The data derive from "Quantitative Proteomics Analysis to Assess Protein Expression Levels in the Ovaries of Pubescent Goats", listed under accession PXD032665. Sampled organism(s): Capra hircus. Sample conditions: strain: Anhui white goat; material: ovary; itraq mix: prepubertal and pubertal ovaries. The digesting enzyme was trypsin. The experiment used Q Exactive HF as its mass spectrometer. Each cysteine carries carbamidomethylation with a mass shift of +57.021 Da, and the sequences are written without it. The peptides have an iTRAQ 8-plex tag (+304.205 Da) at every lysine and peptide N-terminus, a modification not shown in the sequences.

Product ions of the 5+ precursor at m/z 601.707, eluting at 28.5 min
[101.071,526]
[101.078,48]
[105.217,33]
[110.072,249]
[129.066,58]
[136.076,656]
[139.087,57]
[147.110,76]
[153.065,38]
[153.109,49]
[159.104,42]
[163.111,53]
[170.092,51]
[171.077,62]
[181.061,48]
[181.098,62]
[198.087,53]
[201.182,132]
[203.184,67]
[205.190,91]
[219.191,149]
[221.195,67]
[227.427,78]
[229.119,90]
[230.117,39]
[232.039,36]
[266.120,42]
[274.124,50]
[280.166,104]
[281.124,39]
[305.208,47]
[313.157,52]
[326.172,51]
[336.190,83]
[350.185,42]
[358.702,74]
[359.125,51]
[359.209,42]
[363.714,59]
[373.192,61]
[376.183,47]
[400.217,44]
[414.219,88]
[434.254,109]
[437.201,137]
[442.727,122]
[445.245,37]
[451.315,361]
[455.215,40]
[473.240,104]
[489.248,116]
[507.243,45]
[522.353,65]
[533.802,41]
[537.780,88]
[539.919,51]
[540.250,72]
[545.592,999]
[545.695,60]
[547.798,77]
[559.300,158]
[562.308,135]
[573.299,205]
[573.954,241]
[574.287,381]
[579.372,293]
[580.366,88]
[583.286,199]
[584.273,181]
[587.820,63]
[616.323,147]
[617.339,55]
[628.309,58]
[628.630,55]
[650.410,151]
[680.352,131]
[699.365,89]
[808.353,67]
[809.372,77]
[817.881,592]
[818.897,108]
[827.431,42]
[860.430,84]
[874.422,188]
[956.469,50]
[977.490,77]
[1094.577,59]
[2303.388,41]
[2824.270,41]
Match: EAGHQGPLHQCDIYQSTQAGAK
ID confidence: very high, 99%
Modifications: only the fixed ones
Elemental formula: C114[13C]14H202N38[15N]2O41S
Monoisotopic mass: 3003.5082 Da
Bonds covered: 15 of 21
Neutral mass: 3003.499 Da
Annotation: y1 (451.32); y2 (522.35); y3 (579.37); y4 (650.41); b1 (434.25); b3 (562.31); b4 (699.37); b4++ (350.19); b5 (827.43); b5++ (414.22); b6++ (442.73); b8 (1094.58); b8++ (547.80); b9++ (616.32); b10++ (680.35); b11+++ (507.24); b12++ (817.88); b12+++ (545.59); b13++ (874.42); b13+++ (583.29); b19+++ (809.37); int(AG) (129.07); immonium Q (101.07); immonium H (110.07); immonium Y (136.08); cleaved tag (305.21)